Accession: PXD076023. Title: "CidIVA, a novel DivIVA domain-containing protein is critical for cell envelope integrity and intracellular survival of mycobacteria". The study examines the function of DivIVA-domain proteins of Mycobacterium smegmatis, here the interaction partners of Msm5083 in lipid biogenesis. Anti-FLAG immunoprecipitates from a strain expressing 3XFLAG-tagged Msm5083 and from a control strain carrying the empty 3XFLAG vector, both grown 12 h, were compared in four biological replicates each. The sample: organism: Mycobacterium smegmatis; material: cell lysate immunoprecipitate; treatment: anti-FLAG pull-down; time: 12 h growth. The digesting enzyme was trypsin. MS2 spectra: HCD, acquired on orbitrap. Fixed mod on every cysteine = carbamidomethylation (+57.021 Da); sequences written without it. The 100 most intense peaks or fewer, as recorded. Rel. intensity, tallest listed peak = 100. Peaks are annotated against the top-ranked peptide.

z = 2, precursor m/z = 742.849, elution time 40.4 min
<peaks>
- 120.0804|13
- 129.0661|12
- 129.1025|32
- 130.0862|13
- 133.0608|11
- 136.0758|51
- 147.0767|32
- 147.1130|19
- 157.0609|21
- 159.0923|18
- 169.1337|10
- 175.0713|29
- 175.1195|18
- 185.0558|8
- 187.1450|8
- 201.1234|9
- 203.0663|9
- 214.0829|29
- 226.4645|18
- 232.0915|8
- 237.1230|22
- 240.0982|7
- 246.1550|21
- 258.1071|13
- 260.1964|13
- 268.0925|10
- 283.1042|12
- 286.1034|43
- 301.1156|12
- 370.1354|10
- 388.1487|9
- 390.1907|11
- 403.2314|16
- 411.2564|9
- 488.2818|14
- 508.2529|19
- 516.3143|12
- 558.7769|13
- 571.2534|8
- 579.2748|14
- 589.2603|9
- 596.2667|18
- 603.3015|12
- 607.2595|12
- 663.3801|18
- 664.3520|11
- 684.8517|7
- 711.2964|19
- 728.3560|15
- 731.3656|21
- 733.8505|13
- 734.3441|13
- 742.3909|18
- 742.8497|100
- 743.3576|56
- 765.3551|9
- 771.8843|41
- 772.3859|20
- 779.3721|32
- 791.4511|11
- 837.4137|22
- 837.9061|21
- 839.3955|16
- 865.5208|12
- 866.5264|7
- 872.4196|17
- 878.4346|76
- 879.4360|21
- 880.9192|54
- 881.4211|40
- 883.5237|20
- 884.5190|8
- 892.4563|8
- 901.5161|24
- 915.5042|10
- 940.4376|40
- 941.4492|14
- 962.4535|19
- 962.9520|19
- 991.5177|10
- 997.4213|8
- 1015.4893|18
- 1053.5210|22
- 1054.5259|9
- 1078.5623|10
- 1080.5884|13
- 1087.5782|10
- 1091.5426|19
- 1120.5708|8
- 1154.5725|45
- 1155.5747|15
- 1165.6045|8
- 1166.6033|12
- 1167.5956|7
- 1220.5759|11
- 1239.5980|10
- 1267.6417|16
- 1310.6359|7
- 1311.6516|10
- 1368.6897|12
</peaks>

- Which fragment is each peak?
  175.1195: y1 +R
246.1550: y2 +A
488.2818: y4 +IE
603.3015: y5 +D
731.3656: y6 +Q
878.4346: y7 +F
1015.4893: y8 +H
508.2529: y8^2
558.7769: y9^2 +T
607.2595: b5
997.4213: b8 +FQD
589.2603: b5-H2O
733.8505: parent-H2O^2
742.8497: parent^2
120.0804: Imm-F
159.0923: Imm-W
743.3576: parent^2 isotope
879.4360: y7 isotope

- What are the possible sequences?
  (-17.03)-QAWTHFQDIEAR - almost certain

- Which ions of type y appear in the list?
  y1, y2, y4, y5, y6, y7, y8 and y9.

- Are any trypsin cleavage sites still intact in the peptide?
  No, none.